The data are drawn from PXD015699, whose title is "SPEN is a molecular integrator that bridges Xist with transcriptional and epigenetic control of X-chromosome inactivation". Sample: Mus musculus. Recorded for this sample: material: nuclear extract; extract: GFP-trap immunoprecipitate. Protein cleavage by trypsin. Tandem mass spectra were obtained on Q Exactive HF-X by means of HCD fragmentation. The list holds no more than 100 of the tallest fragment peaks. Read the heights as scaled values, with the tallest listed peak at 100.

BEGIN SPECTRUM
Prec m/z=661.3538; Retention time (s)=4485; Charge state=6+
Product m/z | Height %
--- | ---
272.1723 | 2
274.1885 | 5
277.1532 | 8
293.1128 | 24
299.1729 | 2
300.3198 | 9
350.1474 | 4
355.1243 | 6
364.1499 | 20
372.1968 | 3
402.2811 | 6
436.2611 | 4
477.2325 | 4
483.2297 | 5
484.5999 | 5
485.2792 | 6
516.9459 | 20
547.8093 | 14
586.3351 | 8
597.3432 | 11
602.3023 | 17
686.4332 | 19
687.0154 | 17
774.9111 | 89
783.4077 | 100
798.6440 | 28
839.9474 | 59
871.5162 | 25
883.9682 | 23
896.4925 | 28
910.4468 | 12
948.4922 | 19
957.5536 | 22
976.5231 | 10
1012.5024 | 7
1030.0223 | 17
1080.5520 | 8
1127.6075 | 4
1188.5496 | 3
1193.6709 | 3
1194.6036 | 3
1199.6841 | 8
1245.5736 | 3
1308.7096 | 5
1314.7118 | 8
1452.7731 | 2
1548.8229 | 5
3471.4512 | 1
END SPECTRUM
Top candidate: QSRPYLLVHVDQELLIYEAFPHDSQLGQGNLKVR
Chance of being right: 0.99
Other contenders: none
Modified residues: none; Explained intensity: 82%; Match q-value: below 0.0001
Assigned peaks:
| m/z | ion |
|---|---|
| 274.1885 | y2 |
| 402.2811 | y3 |
| 686.4332 | y6 |
| 272.1723 | y7³⁺ |
| 871.5162 | y8 |
| 436.2611 | y8²⁺ |
| 1199.6841 | y11 |
| 1314.7118 | y12 |
| 484.5999 | y13³⁺ |
| 1548.8229 | y14 |
| 774.9111 | y14²⁺ |
| 516.9459 | y14³⁺ |
| 883.9682 | y16²⁺ |
| 948.4922 | y17²⁺ |
| 1030.0223 | y18²⁺ |
| 687.0154 | y18³⁺ |
| 372.1968 | b3 |
| 957.5536 | b8 |
| 547.8093 | b9²⁺ |
| 1193.6709 | b10 |
| 597.3432 | b10²⁺ |
| 1308.7096 | b11 |
| 783.4077 | b13²⁺ |
| 839.9474 | b14²⁺ |
| 896.4925 | b15²⁺ |
| 277.1532 | internal-YL |
| 293.1128 | internal-YE |
| 299.1729 | internal-QLG |
| 350.1474 | internal-PHD |
| 364.1499 | internal-YEA |
| 477.2325 | internal-IYEA |